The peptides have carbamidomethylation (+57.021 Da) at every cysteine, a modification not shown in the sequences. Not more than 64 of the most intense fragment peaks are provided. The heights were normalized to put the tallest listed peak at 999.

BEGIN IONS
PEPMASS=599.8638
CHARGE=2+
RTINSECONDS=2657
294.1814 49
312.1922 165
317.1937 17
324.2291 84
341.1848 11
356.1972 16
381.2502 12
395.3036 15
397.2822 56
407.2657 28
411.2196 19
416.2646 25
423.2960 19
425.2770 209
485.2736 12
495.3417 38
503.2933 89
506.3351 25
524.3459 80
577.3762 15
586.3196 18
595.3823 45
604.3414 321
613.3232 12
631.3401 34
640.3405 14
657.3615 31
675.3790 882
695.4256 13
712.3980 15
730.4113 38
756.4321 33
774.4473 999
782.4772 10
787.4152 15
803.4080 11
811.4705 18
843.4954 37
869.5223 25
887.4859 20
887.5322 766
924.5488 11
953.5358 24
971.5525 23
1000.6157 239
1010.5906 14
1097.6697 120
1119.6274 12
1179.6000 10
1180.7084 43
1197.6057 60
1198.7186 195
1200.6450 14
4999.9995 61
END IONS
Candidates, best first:
1. TPILVATSVAAR (99%)
Elemental formula: C53H95N15O16 | Error: +4.1 ppm | Matched intensity: 87% | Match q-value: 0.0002 | Order not fixed by the main ion series: A10-R12
Peak annotations: y3 (317.19) | y4 (416.26) | y5 (503.29) | y6 (604.34) | y7 (675.38) | y8 (774.45) | y9 (887.53) | y10 (1000.62) | y11 (1097.67) | b3 (312.19) | b4 (425.28) | b5 (524.35) | b6 (595.38) | y8-H2O (756.43) | y9-H2O (869.52) | b3-H2O (294.18) | b4-H2O (407.27) | b5-H2O (506.34) | b6-H2O (577.38) | a4 (397.28) | precursor (1198.72) | PIL internal (324.23) | PILV internal (423.30)

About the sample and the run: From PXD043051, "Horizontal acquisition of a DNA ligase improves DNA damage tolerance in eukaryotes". The sample is from Adineta vaga. Conditions of this sample: material: whole animal soluble protein extract. Protease used: trypsin. Instrument for these spectra: timsTOF Pro.